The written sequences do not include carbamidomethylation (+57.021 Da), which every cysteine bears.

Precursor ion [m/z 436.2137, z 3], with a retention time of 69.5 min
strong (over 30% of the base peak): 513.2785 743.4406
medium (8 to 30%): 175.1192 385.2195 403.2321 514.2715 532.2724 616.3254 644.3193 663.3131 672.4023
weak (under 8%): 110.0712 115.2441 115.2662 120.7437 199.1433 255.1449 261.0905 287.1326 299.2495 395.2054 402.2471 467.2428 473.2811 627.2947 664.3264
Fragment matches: 175.1192 y1; 403.2321 y3; 532.2724 y4; 663.3131 y5; 385.2195 b3; 513.2785 b4; 644.3193 b5; 287.1326 y2-NH3; 627.2947 b5-NH3; 616.3254 a5; 261.0905 int. ME
Likeliest peptide: RLDQMMEVER
Est. probability: 99%
Formula: C52H91N17O18S2
Species: Homo sapiens
Neutral mass: 1305.619 Da

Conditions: Sample organism: Homo sapiens. Protein cleavage by trypsin. Fragmentation type: HCD.